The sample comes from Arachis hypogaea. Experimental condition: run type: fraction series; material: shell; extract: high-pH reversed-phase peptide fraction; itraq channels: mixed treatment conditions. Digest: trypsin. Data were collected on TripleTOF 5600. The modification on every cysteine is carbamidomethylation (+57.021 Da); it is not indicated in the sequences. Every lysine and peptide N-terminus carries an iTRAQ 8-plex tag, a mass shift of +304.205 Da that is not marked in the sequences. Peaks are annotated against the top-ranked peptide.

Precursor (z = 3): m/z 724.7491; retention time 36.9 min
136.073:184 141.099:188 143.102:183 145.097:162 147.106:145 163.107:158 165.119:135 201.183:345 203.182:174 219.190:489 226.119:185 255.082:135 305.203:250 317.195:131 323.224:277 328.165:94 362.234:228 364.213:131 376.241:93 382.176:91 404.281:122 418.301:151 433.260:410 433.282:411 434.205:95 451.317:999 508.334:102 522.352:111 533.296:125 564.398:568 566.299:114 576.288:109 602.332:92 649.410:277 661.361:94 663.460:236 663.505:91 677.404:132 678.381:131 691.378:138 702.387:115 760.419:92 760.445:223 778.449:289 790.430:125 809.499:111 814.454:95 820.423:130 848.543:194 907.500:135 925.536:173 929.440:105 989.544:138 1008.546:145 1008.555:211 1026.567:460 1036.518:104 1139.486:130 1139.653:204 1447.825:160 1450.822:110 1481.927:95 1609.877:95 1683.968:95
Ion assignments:
  451.32 y1 +K
  564.40 y2 +I
  663.46 y3 +V
  848.54 y5 +GQ
  362.23 b1 +G
  677.40 b4 +APF
  778.45 b5 +T
  1026.57 b7 +FT
  1139.65 b8 +L
  760.42 b5-H2O
  907.50 b6-H2O
  1008.55 b7-H2O
Peptide: GAPFTFTLGQGQVIK
Probability: 99%
Molecular formula: C87[13C]14H162N24[15N]2O26; Theoretical neutral mass: 2171.2564 Da; Precursor mass error: -14.2 ppm; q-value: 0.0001; Observed mass: 2171.225 Da; Order not shown by the fragments: A2-F4, F6-T7, G9-Q10, G11-Q12